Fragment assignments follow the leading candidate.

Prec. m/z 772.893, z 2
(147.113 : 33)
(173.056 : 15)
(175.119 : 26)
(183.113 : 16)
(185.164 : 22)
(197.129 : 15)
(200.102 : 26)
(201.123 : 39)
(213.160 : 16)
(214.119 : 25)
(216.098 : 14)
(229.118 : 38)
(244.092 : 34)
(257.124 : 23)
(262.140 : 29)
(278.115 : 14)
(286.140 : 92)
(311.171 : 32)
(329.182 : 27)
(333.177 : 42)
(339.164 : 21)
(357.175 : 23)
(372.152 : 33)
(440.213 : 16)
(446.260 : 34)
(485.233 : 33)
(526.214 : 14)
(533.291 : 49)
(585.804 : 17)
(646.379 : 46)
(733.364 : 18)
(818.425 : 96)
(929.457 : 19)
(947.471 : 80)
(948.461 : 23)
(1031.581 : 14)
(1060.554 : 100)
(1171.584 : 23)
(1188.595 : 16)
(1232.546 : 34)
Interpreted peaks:
147.113  y1 +K
262.140  y2 +D
333.177  y3 +A
446.260  y4 +L
533.291  y5 +S
646.379  y6 +L
818.425  y8 +GD
947.471  y9 +E
1060.554  y10 +L
1188.595  y11 +Q
229.118  b2 +LD
286.140  b3 +G
357.175  b4 +A
485.233  b5 +Q
929.457  y9-H2O
1171.584  y11-NH3
585.804  y11-H2O++
339.164  b4-H2O
201.123  a2
329.182  a4
173.056  int(DG)
200.102  int(AQ)
244.092  int(DGA)
257.124  int(GAQ)
372.152  int(DGAQ)
Best match: LDGAQLEGDLSLADK 99%
Modifications: none
Chemical formula: C65H109N17O26
Theoretical neutral mass: 1543.7730 Da
Share of listed intensity explained: 77%
Cleavages seen: 12 of 14
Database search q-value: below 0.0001
Protein match: Protein AHNAK2 (AHNAK2, Q8IVF2)
Neutral mass: 1543.771 Da
Order not fixed by the main ion series: L1-D2, G8-D9

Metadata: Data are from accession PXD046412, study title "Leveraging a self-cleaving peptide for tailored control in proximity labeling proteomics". Species: Homo sapiens. Sample conditions: material: cells; extract: streptavidin pull-down of biotinylated proteins. Digestion: trypsin. Source instrument: Q Exactive HF. Note that fragments of known charge are reported as if singly charged.